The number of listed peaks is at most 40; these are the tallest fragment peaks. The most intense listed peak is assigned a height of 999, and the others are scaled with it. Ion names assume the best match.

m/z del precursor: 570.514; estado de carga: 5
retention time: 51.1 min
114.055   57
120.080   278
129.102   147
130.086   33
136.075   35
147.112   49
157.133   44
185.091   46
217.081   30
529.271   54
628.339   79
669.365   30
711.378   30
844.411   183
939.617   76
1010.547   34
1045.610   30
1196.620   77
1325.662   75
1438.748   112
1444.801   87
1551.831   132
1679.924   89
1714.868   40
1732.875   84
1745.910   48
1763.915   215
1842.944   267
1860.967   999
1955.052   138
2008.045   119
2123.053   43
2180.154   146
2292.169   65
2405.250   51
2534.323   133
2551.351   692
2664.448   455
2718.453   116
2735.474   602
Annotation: 147.112 y1 +K | 1010.547 y9 | 1196.620 y10 +W | 1325.662 y11 +E | 1438.748 y12 +L | 1551.831 y13 +L | 1679.924 y14 +K | 1955.052 y16 +FQ | 2180.154 y18 +PQ | 2551.351 y21 +TRN | 2664.448 y22 +L | 2735.474 y23 +A | 114.055 b1 +(ac)-A | 185.091 b2 +A | 669.365 b6 | 129.102 y1-H2O | 130.086 y1-NH3 | 628.339 y6-H2O | 2534.323 y21-NH3 | 2718.453 y23-NH3 | 120.080 immonium F
ID: (ac)-AALTRNPQFQKLLEWHRANSANLK (prob. 99%)
Explained intensity: 58%; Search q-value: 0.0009; Precursor neutral mass: 2847.534 Da

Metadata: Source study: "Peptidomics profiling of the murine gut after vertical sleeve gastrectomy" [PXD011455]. Sample organism: Mus musculus. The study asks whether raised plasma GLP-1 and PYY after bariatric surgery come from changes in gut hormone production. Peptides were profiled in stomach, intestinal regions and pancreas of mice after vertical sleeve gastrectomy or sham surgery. Recorded for this sample: extract: 80% acetonitrile supernatant, HLB solid phase extraction, reduced and alkylated peptides. The peptides were not produced by a protease digestion step. Measurements were performed with Q Exactive as the instrument.